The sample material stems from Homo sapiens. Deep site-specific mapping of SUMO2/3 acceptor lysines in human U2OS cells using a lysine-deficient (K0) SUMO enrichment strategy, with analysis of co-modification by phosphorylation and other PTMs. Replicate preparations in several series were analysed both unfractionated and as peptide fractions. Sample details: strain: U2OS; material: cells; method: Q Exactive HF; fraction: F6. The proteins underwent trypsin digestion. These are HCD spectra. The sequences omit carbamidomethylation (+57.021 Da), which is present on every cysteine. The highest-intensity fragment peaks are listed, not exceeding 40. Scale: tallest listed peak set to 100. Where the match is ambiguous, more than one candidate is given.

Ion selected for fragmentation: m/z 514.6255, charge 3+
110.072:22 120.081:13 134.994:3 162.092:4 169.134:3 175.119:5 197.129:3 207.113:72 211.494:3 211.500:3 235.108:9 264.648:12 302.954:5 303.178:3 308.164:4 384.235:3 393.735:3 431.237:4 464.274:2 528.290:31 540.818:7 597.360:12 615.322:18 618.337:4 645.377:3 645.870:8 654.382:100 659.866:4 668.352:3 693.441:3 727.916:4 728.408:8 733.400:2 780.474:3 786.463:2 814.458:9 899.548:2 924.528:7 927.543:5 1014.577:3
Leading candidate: SFNLRPVLSPQQR
Certainty: 0.99
Modifications: none
Formula: C68H112N22O19
Explained intensity: 86%
Observed mass: 1540.855 Da
Interpreted peaks: 120.081 -> imm F | 169.134 -> internal-PV-CO | 175.119 -> y(1) | 197.129 -> internal-PV | 207.113 -> a(2) | 235.108 -> b(2) | 264.648 -> y(4)(2+) | 303.178 -> y(2) | 308.164 -> y(5)(2+) | 384.235 -> internal-NLR | 431.237 -> y(3) | 464.274 -> b(8)(2+) | 528.290 -> y(4) | 540.818 -> y(9)(2+) | 597.360 -> y(10)(2+) | 615.322 -> y(5) | 618.337 -> b(5) | 645.377 -> y(11)-H2O(2+) | 645.870 -> y(11)-NH3(2+) | 654.382 -> y(11)(2+) | 727.916 -> y(12)(2+) | 728.408 -> y(6) | 786.463 -> a(7) | 814.458 -> b(7) | 899.548 -> a(8) | 924.528 -> y(8) | 927.543 -> b(8) | 1014.577 -> b(9)